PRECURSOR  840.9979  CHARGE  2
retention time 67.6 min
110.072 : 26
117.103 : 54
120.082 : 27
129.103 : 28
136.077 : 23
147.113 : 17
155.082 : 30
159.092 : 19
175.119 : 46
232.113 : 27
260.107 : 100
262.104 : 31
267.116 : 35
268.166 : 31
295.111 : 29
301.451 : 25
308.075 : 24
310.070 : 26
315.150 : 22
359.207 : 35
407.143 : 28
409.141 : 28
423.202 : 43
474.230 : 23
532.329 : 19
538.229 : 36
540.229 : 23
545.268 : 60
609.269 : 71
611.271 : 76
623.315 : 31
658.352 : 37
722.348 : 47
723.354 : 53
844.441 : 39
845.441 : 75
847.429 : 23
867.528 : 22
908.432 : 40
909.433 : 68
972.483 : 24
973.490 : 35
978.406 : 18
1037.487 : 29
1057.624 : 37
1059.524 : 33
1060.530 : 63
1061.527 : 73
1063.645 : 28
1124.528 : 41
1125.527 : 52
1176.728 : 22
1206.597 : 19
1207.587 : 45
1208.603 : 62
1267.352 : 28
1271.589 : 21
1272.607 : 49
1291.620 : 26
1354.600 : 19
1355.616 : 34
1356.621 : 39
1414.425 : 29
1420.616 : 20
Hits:
  NSKPLIITPVIITSAN [possible]
Neutral mass: 1679.981 Da
Ions assigned:
532.33,b10++
867.53,b8
1063.65,b10
1176.73,b11

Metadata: The specimen is from Danio rerio. Label-free proteomics of the zebrafish gastrointestinal tract to identify proteins underlying sexual dimorphism in digestion, absorption and drug metabolism. Proteolytic enzyme: trypsin. Instrument: Q Exactive HF; fragmentation: HCD.